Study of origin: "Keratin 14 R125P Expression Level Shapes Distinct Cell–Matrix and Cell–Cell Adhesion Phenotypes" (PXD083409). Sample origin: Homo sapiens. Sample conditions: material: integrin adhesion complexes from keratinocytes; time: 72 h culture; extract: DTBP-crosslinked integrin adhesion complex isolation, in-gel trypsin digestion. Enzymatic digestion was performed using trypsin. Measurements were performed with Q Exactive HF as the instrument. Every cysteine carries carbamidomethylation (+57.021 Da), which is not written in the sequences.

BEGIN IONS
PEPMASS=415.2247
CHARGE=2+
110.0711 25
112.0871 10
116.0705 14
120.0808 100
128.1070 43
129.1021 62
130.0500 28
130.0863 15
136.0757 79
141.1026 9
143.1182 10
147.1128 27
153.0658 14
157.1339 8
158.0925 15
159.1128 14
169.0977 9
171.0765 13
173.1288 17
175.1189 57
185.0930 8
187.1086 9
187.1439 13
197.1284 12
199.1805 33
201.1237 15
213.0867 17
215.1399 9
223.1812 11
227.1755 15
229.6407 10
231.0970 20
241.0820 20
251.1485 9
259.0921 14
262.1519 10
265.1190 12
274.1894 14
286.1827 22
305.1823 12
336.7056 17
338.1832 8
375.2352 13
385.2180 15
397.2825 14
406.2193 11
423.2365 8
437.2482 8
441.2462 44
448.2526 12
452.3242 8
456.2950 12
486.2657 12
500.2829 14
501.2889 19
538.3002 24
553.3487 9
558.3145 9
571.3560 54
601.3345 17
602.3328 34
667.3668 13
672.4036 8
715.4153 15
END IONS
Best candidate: [Gln->pyro-Glu]-QEITSLR
Probability: 0.50
Alternative assignments: EVPQAASK, 0.05; something else, 0.45
More than one peptide fits the precursor and some of the fragments.
Explained peaks for the leading candidate:
175.1189	y1
571.3560	y5-H2O
286.1827	y5-H2O^2
241.0820	b2
213.0867	a2
158.0925	y1-NH3
375.2352	y3
406.2193	prec-H2O^2
112.0871	R-NH3 immonium
229.6407	y4-H2O^2